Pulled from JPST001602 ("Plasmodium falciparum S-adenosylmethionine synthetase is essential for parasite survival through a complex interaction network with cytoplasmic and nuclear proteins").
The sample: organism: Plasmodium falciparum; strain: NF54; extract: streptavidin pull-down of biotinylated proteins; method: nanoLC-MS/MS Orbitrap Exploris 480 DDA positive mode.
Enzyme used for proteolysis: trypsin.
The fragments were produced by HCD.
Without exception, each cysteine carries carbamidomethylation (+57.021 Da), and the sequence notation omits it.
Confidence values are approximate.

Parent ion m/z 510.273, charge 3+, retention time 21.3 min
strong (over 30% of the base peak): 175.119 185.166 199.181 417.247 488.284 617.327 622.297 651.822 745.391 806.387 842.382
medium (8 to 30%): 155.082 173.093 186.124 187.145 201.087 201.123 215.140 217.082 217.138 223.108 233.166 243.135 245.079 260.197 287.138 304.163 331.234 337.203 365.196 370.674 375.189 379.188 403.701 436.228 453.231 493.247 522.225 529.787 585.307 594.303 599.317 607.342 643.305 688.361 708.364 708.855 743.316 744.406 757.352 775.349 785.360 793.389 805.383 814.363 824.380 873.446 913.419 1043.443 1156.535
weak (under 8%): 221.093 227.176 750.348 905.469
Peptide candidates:
1. LIDEGKEHFEAIK (prob. 0.99)
Mods: none | Bonds covered: 9 of 12 | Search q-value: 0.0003 | Neutral mass: 1527.797 Da | Order not shown by the fragments: G5-K6, F9-E10, I12-K13
Ion assignments: a2 = 199.181, y11(2+) = 651.822, y9(2+) = 529.787, y10(2+) = 594.303, y6 = 744.406, y12(2+) = 708.364, y7 = 873.446, y11-17(2+) = 643.305, y2 = 260.197, b4-18 = 453.231, y5 = 607.342, y10-18(2+) = 585.307, y3 = 331.234, b2 = 227.176